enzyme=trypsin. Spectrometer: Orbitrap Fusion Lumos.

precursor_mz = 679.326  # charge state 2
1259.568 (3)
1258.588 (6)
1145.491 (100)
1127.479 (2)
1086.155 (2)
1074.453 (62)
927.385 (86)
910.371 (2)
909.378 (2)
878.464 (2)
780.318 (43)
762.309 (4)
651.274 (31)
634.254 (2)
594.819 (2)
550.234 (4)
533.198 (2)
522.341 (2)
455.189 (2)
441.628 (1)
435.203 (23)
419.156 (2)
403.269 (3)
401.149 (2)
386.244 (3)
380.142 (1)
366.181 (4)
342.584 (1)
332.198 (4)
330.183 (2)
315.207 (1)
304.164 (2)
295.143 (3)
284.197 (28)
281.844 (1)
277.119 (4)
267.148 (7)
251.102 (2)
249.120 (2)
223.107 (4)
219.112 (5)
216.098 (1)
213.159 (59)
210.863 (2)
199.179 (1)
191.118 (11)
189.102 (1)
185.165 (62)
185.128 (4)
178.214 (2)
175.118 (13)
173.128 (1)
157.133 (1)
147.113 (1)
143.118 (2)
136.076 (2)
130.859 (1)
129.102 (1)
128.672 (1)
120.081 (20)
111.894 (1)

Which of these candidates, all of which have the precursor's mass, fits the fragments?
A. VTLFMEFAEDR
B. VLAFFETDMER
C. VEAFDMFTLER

B

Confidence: secure, 99%
Fragment assignments:
120.08 → Imm-F
157.13 → internal LA-CO
175.12 → y1
185.13 → internal LA
185.17 → a2
191.12 → internal AF-CO
213.16 → b2
219.11 → internal AF
267.15 → internal FF-CO
277.12 → internal FE
284.20 → b3
295.14 → internal FF
304.16 → y2
332.20 → internal LAF
366.18 → internal AFF
435.20 → y3
455.19 → y7-H2O²⁺
533.20 → y4-NH3
550.23 → y4
634.25 → y5-NH3
651.27 → y5
762.31 → y6-H2O
780.32 → y6
909.38 → y7-H2O
927.39 → y7
1074.45 → y8
1127.48 → y9-H2O
1145.49 → y9